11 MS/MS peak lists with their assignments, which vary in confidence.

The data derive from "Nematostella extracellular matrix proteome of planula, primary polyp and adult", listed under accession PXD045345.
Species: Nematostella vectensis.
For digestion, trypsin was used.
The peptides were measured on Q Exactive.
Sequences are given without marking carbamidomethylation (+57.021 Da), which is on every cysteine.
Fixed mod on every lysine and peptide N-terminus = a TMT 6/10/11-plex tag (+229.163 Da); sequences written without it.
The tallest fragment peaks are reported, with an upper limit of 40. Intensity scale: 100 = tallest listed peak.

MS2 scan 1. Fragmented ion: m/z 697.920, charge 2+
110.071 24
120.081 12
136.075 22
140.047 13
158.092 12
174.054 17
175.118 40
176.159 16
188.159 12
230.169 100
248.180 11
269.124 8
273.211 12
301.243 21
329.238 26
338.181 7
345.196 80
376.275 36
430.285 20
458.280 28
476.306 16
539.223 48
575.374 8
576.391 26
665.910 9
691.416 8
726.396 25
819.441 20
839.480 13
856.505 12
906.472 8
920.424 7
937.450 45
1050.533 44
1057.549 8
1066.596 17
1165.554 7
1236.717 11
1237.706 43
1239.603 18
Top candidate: VFVEDSIK
Estimated probability: 0.95
Elemental formula: C59[13C]8H109N11[15N]2O18
Bonds covered: 7 of 7
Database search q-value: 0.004
Measured neutral mass: 1393.825 Da
Order not shown by the fragments: none
Assignments:
ion	m/z
y1	376.275
y3	576.391
y4	691.416
y7	1066.596
b1	329.238
b2	476.306
b3	575.374
b5	819.441
b6	906.472
a1	301.243
immonium F	120.081
whole tag	230.169

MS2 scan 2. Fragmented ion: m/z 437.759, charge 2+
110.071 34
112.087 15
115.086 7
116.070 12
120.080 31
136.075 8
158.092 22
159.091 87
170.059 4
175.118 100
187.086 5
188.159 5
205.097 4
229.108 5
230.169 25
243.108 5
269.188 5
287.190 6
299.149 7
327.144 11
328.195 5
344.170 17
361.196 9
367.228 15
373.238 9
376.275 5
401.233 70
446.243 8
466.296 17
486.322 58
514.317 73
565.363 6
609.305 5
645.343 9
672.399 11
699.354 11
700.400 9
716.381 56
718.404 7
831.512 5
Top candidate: unidentified
Measured neutral mass: 873.503 Da

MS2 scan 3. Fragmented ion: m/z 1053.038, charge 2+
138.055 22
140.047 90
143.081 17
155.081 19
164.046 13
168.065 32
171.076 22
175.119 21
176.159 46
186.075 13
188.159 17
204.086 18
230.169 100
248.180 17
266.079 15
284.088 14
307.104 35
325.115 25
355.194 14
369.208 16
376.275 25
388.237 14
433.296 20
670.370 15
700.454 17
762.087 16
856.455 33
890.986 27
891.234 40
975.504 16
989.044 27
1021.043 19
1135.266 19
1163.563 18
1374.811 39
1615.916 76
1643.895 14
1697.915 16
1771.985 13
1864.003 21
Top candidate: no reliable match
Measured neutral mass: 2104.061 Da

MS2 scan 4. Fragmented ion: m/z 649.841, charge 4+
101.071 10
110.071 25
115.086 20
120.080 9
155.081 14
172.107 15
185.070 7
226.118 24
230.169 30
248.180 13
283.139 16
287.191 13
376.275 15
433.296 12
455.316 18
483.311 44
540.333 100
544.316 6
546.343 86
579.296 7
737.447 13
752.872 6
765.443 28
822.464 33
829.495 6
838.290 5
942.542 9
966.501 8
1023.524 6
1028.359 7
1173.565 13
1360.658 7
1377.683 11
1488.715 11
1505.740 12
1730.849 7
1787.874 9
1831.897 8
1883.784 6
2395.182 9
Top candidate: unknown
Measured neutral mass: 2595.335 Da

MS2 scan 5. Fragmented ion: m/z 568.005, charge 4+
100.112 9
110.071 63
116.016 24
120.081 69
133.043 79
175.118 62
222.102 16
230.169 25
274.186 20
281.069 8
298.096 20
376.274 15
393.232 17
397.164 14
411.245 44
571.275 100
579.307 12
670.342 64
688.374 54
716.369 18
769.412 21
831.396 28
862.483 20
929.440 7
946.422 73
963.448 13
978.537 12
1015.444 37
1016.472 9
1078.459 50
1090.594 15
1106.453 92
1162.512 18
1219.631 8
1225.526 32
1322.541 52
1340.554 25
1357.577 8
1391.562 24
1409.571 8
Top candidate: YWHDDCFSCVVCHVR
Estimated probability: 0.99
Elemental formula: C96[13C]4H142N27[15N]O27S3
Bonds covered: 14 of 14
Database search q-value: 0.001
Measured neutral mass: 2267.991 Da
Order not shown by the fragments: none
Assignments:
ion	m/z
y1	175.118
y2	274.186
y3	411.245
y4	571.275
y5	670.342
y6	769.412
y7	929.440
y8	1016.472
b1	393.232
b2	579.307
b3	716.369
b4	831.396
b5	946.422
b6	1106.453
b8	1340.554
b8-H2O	1322.541
a3	688.374
a6	1078.459
CH internal	298.096
VCH internal	397.164
immonium H	110.071
immonium F	120.081
immonium C(cam)	133.043
whole tag	230.169

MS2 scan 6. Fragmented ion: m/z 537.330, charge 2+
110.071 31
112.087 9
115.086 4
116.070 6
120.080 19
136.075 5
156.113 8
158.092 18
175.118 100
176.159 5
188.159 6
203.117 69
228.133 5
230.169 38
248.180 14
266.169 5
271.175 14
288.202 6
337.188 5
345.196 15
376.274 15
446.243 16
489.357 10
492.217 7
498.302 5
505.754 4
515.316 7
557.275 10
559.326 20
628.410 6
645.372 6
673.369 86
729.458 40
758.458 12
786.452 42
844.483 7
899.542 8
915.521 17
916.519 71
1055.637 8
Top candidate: DTLNLLR
Estimated probability: 0.90
Elemental formula: C44[13C]4H85N12[15N]O14
Bonds covered: 6 of 6
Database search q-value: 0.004
Measured neutral mass: 1072.645 Da
Order not shown by the fragments: none
Assignments:
ion	m/z
y1	175.118
y2	288.202
y5	628.410
y6	729.458
b1	345.196
b2	446.243
b3	559.326
b4	673.369
b5	786.452
b6	899.542
y1-NH3	158.092
y2-NH3	271.175
y4-NH3	498.302
a4	645.372
a5	758.458
LN internal	228.133
immonium R-NH3	112.087
whole tag	230.169

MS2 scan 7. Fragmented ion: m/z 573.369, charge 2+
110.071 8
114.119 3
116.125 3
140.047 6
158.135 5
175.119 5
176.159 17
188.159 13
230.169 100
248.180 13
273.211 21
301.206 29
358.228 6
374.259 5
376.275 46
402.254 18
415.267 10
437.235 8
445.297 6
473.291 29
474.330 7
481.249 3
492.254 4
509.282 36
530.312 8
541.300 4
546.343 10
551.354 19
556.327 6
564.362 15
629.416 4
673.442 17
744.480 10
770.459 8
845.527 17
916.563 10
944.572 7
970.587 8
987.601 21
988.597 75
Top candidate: ATATPVK
Estimated probability: 0.40
Measured neutral mass: 1144.723 Da
Assignments:
ion	m/z
y1	376.275
y4	673.442
y5	744.480
y6	845.527
b1	301.206
b2	402.254
b3	473.291
b6	770.459
b4-H2O	556.327
a1	273.211
a2	374.259
a3	445.297
prec-H2O^2+	564.362
whole tag	230.169

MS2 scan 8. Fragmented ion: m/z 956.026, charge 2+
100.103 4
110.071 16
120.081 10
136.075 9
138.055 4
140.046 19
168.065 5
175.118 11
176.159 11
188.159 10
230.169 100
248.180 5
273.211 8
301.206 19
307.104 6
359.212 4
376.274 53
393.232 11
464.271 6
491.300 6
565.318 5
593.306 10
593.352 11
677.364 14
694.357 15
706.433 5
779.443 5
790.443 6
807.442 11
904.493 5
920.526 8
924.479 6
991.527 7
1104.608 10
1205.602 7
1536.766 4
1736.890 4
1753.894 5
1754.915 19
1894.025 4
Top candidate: AYETILSNIGEDK
Estimated probability: 0.99
Elemental formula: C79[13C]8H141N17[15N]2O28
Bonds covered: 11 of 12
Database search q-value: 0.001
Measured neutral mass: 1910.037 Da
Order not shown by the fragments: G10-E11
Assignments:
ion	m/z
y1	376.274
y2	491.300
y4	677.364
y5	790.443
y6	904.493
y7	991.527
y8	1104.608
b1	301.206
b2	464.271
b3	593.306
b4	694.357
b5	807.442
b6	920.526
a1	273.211
a3	565.318
a5	779.443
immonium Y	136.075
whole tag	230.169

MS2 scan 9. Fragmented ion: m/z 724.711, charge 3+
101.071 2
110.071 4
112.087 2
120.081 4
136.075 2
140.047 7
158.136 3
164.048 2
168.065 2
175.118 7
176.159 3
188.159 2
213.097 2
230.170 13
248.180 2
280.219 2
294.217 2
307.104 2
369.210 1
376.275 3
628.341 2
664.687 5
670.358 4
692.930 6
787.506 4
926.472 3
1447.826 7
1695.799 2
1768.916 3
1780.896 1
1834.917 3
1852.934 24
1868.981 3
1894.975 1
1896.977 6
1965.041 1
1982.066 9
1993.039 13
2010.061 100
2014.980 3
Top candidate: unidentified
Measured neutral mass: 2171.111 Da

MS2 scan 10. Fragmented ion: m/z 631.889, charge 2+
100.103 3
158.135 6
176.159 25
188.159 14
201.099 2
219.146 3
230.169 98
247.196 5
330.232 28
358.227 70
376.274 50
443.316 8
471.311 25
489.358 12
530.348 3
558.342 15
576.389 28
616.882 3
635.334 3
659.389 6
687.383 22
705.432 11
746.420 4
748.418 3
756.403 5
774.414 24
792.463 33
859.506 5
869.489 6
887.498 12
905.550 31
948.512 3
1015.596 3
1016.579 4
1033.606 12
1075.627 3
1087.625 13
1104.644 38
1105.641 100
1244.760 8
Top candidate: QTVESIK
Estimated probability: 0.80
Measured neutral mass: 1261.763 Da
Assignments:
ion	m/z
y1	376.274
y2	489.358
y3	576.389
y4	705.432
y6	905.550
b1	358.227
b3	558.342
b4	687.383
b5	774.414
b6	887.498
b5-H2O	756.403
b6-H2O	869.489
a1	330.232
a3	530.348
a4	659.389
a5	746.420
a6	859.506
whole tag	230.169

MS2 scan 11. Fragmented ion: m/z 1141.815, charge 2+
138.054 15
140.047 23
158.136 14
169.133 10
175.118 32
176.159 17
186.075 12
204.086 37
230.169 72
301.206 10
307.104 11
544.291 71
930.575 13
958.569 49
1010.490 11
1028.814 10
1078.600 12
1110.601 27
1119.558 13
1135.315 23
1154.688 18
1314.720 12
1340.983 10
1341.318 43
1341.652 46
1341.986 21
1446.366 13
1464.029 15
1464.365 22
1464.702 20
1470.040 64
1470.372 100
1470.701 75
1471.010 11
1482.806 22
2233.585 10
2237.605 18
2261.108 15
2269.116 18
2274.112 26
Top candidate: none found
Measured neutral mass: 2281.615 Da